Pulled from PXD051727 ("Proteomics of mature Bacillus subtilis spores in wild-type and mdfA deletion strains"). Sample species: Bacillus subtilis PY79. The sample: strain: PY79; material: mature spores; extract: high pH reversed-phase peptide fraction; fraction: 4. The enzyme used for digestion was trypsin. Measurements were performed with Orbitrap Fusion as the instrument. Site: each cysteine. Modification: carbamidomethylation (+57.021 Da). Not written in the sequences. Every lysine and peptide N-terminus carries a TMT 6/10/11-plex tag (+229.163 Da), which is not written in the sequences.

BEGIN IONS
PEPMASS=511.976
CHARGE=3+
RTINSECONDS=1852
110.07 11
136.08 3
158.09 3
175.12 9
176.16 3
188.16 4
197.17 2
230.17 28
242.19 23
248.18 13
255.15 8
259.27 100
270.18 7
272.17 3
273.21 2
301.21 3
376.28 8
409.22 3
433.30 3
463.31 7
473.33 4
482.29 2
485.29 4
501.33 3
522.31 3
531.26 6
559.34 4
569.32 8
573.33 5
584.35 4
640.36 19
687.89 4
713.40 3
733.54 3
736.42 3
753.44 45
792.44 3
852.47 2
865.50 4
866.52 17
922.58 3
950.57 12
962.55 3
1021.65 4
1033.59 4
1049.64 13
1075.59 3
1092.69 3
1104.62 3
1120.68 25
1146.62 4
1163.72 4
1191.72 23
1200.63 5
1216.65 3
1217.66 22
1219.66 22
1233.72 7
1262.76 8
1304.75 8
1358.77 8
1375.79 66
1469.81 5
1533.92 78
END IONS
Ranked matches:
1. AYKEVAAAPR (99%)
Elemental formula: C64[13C]8H118N16[15N]2O18 | Matched intensity: 35% | Observed mass: 1532.906 Da | Stretches of unproven order: Y2-K3
Fragment ions: y1 at 175.12, y2 at 272.17, y5 at 485.29, y6 at 584.35, y7 at 713.40, y9 at 1233.72, b1 at 301.21, b4 at 950.57, b5 at 1049.64, b6 at 1120.68, b7 at 1191.72, b8 at 1262.76, y1-NH3 at 158.09, y2-NH3 at 255.15, a1 at 273.21, a4 at 922.58, a5 at 1021.65, a6 at 1092.69, a7 at 1163.72, precursor at 1533.92, immonium Y at 136.08, whole tag at 230.17